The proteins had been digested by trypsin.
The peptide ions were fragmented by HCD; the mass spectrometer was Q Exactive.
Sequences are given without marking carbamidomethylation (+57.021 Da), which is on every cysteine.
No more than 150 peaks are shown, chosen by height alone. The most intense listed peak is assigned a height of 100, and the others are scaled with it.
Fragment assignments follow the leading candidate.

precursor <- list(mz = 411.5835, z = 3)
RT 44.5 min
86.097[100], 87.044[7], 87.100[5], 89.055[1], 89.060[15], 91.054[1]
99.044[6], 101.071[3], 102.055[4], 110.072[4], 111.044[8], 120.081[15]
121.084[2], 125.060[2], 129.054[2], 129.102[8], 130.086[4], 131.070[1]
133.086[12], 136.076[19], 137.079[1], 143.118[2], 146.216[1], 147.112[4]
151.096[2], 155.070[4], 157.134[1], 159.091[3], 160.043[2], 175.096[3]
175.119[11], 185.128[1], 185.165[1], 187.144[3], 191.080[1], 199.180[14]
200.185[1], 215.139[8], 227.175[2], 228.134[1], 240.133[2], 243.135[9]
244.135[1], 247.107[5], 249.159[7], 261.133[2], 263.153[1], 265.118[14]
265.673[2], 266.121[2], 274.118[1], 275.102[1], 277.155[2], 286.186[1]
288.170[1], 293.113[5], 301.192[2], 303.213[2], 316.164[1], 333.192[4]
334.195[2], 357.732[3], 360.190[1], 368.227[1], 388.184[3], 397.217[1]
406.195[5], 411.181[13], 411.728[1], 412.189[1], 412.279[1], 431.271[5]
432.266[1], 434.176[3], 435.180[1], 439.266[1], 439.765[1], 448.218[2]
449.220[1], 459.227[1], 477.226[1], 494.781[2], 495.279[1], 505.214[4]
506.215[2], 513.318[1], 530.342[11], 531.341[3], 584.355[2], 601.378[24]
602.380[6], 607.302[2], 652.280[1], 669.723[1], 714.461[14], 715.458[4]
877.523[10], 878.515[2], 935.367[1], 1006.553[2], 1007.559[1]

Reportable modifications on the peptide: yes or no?
The answer is no.

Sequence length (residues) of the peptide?
A total of 10 residues.

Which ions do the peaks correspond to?
175.119 y1, 303.213 y2, 431.271 y3, 530.342 y4, 265.673 y4++, 601.378 y5, 301.192 y5++, 714.461 y6, 357.732 y6++, 877.523 y7, 439.266 y7++, 1006.553 y8, 227.175 b2, 286.186 y2-NH3, 513.318 y4-NH3, 584.355 y5-NH3, 494.781 y8-H2O++, 199.180 a2, 157.134 int LA-CO, 185.128 int LA, 215.139 int LE-CO, 228.134 int VQ, 243.135 int LE, 249.159 int YL-CO, 265.118 int EY-CO, 275.102 int EY-H2O, 277.155 int YL, 293.113 int EY, 388.184 int LEY-H2O, 406.195 int LEY, 86.097 imm(L/I), 101.071 imm(Q), 102.055 imm(E), 136.076 imm(Y), 87.100 imm(L/I) M+1, 137.079 imm(Y) M+1, 200.185 a2 M+1, 266.121 int EY-CO M+1, 439.765 y7++ M+1, 495.279 y8-H2O++ M+1, 531.341 y4 M+1, 602.380 y5 M+1, 1007.559 y8 M+1

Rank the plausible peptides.
- ILEYLAVQKR: secure, 99%